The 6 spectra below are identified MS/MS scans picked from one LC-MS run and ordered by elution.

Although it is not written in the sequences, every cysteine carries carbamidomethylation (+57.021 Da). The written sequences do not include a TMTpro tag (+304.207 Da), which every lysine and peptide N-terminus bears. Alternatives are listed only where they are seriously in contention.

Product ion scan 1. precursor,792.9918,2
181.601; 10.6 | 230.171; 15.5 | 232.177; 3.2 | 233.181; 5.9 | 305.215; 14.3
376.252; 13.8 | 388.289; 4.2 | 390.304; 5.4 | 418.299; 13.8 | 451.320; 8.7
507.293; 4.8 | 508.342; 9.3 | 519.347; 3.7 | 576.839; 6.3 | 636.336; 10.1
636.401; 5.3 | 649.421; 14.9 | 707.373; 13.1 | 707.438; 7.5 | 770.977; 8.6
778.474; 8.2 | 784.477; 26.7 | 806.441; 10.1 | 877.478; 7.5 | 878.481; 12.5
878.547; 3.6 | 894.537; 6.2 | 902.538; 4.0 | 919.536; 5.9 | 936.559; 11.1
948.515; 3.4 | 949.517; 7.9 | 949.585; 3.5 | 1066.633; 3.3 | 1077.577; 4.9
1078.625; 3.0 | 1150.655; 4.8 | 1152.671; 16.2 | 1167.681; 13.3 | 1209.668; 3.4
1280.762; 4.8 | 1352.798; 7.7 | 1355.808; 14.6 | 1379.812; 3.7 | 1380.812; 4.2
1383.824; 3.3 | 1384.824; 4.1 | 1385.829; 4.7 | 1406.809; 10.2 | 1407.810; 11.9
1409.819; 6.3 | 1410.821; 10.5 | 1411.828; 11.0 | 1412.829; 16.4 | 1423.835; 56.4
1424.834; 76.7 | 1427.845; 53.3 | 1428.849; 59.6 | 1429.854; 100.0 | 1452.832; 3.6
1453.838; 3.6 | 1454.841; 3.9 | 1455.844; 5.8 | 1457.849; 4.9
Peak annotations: 451.320 (y1 +K), 649.421 (y3 +PT), 1066.633 (y6 +FNR), 1167.681 (y7 +T), 418.299 (b1 +I), 519.347 (b2 +T), 936.559 (b5 +FNR), 902.538 (y5-NH3), 1150.655 (y7-NH3), 919.536 (b5-NH3), 390.304 (a1), 784.477 (precursor-NH3++), 305.215 (tag ion)
Proposed sequence: ITFNRPTK [0.90]
Matched intensity: 16%
Residues the ladder does not order: F3-R5, P6-T7

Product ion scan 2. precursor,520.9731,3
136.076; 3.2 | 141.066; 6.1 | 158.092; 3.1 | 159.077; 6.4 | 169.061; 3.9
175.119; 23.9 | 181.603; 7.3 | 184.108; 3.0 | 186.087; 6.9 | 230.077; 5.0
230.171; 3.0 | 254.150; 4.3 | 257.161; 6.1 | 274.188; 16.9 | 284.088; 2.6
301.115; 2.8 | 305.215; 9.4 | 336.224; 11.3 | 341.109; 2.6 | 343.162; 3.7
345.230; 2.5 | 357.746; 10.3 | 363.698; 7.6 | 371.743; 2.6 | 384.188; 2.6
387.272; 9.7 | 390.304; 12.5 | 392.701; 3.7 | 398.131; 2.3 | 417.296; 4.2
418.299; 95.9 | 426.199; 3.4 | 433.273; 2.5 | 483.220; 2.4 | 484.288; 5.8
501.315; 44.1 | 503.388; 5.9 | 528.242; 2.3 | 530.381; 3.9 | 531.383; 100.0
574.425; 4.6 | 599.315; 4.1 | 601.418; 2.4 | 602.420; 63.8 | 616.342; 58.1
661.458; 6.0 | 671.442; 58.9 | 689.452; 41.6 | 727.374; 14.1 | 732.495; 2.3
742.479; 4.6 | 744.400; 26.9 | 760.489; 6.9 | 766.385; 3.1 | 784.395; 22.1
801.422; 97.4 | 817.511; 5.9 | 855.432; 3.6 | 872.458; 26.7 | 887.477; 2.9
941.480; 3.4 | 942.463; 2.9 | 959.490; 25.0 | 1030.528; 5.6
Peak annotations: 175.119 (y1 +R), 274.188 (y2 +V), 387.272 (y3 +I), 501.315 (y4 +N), 616.342 (y5 +D), 744.400 (y6 +Q), 801.422 (y7 +G), 872.458 (y8 +A), 959.490 (y9 +S), 1030.528 (y10 +A), 418.299 (b1 +L), 531.383 (b2 +L), 602.420 (b3 +A), 689.452 (b4 +S), 760.489 (b5 +A), 817.511 (b6 +G), 158.092 (y1-NH3), 257.161 (y2-NH3), 484.288 (y4-NH3), 599.315 (y5-NH3), 727.374 (y6-NH3), 363.698 (y6-H2O++), 784.395 (y7-NH3), 392.701 (y7-NH3++), 855.432 (y8-NH3), 941.480 (y9-H2O), 942.463 (y9-NH3), 671.442 (b4-H2O), 742.479 (b5-H2O), 390.304 (a1), 503.388 (a2), 574.425 (a3), 661.458 (a4), 732.495 (a5), 141.066 (int AS-H2O), 159.077 (int AS), 186.087 (int GQ), 230.077 (int DN), 301.115 (int GQD), 343.162 (int DNI), 305.215 (tag ion)
Proposed sequence: LLASAGQDNIVR [0.99]
Matched intensity: 91%
Organism: Mus musculus
Residues the ladder does not order: none

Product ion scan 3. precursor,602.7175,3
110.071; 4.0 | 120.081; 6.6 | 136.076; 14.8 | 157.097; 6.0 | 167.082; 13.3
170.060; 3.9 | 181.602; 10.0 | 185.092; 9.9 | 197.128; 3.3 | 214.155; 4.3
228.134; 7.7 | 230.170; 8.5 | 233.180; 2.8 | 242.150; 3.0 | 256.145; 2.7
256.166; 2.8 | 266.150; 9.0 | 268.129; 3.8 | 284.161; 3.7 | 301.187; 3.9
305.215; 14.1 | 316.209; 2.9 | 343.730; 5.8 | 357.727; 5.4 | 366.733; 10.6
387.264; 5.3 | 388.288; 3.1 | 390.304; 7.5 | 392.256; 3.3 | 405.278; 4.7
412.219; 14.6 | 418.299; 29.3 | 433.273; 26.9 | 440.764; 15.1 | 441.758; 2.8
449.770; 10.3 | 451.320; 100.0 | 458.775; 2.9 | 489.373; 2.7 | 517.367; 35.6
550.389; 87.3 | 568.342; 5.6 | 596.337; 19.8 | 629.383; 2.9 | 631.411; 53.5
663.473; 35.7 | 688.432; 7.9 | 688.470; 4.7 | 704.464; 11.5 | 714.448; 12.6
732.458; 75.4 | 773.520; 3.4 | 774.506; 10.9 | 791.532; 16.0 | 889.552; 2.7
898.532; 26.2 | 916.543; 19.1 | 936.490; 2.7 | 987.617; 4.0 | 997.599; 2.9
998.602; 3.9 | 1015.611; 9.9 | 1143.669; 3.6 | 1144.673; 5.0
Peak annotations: 451.320 (y1 +K), 550.389 (y2 +V), 663.473 (y3 +L), 791.532 (y4 +Q), 418.299 (b1 +L), 517.367 (b2 +V), 631.411 (b3 +N), 732.458 (b4 +T), 916.543 (b6 +PS), 1015.611 (b7 +V), 1143.669 (b8 +Q), 773.520 (y4-H2O), 774.506 (y4-NH3), 714.448 (b4-H2O), 898.532 (b6-H2O), 997.599 (b7-H2O), 390.304 (a1), 489.373 (a2), 704.464 (a4), 987.617 (a7), 157.097 (int PS-CO), 167.082 (int PS-H2O), 185.092 (int PS), 214.155 (int QL-CO), 228.134 (int VQ), 242.150 (int QL), 266.150 (int PSV-H2O), 284.161 (int PSV), 412.219 (int VNTP), 305.215 (tag ion), 1144.673 (b8 isotope)
Proposed sequence: LVNTPSVQLVK [0.99]
Matched intensity: 75%
Organism: Mus musculus
Residues the ladder does not order: P5-S6

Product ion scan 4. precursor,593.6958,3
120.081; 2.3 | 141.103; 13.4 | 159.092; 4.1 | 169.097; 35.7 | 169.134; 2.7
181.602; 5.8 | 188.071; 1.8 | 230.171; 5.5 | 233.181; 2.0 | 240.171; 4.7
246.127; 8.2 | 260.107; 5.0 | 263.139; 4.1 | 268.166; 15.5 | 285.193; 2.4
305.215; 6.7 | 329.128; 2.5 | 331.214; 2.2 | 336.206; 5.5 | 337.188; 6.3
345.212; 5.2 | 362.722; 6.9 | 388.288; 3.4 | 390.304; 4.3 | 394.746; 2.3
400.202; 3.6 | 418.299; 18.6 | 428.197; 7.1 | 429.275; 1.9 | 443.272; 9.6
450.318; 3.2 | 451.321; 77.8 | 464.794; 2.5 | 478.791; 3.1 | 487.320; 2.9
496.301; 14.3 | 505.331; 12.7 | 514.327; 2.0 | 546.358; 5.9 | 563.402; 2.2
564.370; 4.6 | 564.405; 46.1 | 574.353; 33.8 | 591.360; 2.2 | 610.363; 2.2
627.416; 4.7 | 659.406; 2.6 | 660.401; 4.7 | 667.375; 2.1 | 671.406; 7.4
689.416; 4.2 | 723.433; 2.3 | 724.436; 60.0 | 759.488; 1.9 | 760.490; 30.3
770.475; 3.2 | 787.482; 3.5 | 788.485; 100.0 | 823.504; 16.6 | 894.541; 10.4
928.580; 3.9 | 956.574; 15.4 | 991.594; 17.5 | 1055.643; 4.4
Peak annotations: 451.321 (y1 +K), 564.405 (y2 +L), 724.436 (y3 +C), 362.722 (y3++), 823.504 (y4 +V), 894.541 (y5 +A), 991.594 (y6 +P), 496.301 (y6++), 418.299 (b1 +L), 505.331 (b2 +S), 689.416 (b4 +SP), 788.485 (b5 +V), 956.574 (b7 +PA), 1055.643 (b8 +V), 487.320 (b2-H2O), 574.353 (b3-H2O), 671.406 (b4-H2O), 770.475 (b5-H2O), 390.304 (a1), 564.370 (a3), 760.490 (a5), 928.580 (a7), 141.103 (int PA-CO), 169.097 (int PA), 260.107 (int VC), 268.166 (int VPA), 428.197 (int PAVC), 305.215 (tag ion)
Proposed sequence: LSSPVPAVCLK [0.99]
Matched intensity: 82%
Organism: Mus musculus
Residues the ladder does not order: S3-P4

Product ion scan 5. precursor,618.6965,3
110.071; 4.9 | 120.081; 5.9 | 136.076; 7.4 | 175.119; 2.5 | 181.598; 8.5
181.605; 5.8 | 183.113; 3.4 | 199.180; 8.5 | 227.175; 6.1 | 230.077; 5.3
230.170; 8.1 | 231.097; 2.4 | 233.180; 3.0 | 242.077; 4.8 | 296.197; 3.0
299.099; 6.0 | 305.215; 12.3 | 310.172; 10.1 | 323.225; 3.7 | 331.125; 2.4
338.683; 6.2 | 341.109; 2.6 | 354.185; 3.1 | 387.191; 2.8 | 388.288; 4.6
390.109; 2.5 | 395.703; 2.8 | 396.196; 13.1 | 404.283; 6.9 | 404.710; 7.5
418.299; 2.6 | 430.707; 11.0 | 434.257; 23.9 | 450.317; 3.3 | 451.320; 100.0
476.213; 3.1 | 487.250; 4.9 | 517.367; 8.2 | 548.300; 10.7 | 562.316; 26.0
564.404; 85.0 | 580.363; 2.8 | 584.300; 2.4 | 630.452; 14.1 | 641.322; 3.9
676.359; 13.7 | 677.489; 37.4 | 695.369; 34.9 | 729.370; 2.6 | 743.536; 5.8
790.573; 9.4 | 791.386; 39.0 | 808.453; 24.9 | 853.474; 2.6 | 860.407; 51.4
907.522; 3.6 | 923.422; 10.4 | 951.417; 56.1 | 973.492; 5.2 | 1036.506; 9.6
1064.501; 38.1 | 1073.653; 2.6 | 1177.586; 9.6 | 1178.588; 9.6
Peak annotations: 451.320 (y1 +K), 564.404 (y2 +L), 677.489 (y3 +L), 790.573 (y4 +L), 434.257 (b1 +E), 562.316 (b2 +Q), 676.359 (b4 +GG), 791.386 (b5 +D), 951.417 (b6 +C), 1064.501 (b7 +L), 1177.586 (b8 +L), 923.422 (a6), 1036.506 (a7), 199.180 (int LL-CO), 227.175 (int LL), 230.077 (int GGD), 390.109 (int GGDC), 305.215 (tag ion), 1178.588 (b8 isotope)
Proposed sequence: EQGGDCLLLLK [0.99]
Matched intensity: 60%
Organism: Mus musculus
Residues the ladder does not order: none

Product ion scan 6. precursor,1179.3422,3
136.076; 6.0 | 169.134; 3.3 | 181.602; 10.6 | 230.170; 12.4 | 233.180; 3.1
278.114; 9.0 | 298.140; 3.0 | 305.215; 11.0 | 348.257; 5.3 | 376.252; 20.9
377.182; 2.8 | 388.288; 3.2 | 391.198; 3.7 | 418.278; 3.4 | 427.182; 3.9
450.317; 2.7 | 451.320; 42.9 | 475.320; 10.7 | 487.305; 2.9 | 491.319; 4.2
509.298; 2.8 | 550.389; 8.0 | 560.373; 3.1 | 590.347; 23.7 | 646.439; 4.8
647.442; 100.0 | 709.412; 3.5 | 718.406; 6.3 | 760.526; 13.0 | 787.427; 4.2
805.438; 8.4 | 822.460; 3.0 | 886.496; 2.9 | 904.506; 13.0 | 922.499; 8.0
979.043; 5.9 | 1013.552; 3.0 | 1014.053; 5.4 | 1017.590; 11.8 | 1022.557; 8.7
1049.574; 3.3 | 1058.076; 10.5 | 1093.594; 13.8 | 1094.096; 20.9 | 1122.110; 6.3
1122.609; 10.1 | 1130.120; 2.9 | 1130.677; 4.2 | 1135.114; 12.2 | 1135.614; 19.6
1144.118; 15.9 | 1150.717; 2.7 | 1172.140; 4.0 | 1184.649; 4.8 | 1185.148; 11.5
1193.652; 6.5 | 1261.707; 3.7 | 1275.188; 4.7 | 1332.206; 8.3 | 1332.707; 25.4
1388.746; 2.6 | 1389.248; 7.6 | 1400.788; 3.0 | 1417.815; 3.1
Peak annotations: 451.320 (y1 +K), 550.389 (y2 +V), 647.442 (y3 +P), 760.526 (y4 +L), 1150.717 (y7 +YNL), 376.252 (b1 +A), 475.320 (b2 +V), 590.347 (b3 +D), 718.406 (b4 +Q), 805.438 (b5 +S), 904.506 (b6 +V), 1017.590 (b7 +L), 1130.677 (b8 +L), 1261.707 (b9 +M), 1417.815 (b10 +R), 709.412 (b10++), 822.460 (b12++ +PE), 922.499 (b14++ +AE), 979.043 (b15++ +L), 1022.557 (b16++ +S), 1058.076 (b17++ +A), 1093.594 (b18++ +A), 1144.118 (b19++ +T), 1193.652 (b20++ +V), 1275.188 (b21++ +Y), 1332.206 (b22++ +N), 1388.746 (b23++ +L), 787.427 (b5-H2O), 886.496 (b6-H2O), 1400.788 (b10-NH3), 1013.552 (b16-H2O++), 1014.053 (b16-NH3++), 1135.114 (b19-H2O++), 1135.614 (b19-NH3++), 1184.649 (b20-H2O++), 1185.148 (b20-NH3++), 348.257 (a1), 278.114 (int YN), 298.140 (int PEA), 377.182 (int VYN), 391.198 (int YNL), 427.182 (int PEAE), 136.076 (immonium Y), 305.215 (tag ion), 1094.096 (b18++ isotope), 1332.707 (b22++ isotope), 1389.248 (b23++ isotope)
Proposed sequence: AVDQSVLLMRPEAELSAATVYNLLPVK [0.99]
Matched intensity: 86%
Organism: Bos taurus
Residues the ladder does not order: P11-E12, A13-E14

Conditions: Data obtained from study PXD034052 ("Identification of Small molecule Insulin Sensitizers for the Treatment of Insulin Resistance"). Sample species: Mus musculus. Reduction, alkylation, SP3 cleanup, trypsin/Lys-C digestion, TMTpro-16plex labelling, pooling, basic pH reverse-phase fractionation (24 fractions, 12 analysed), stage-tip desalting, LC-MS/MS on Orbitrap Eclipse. Sample conditions: multiplex: pooled TMTpro-16plex channels of mixed experimental conditions. Digestion enzyme: trypsin. The instrument in this experiment was Orbitrap Eclipse; ions were fragmented by HCD.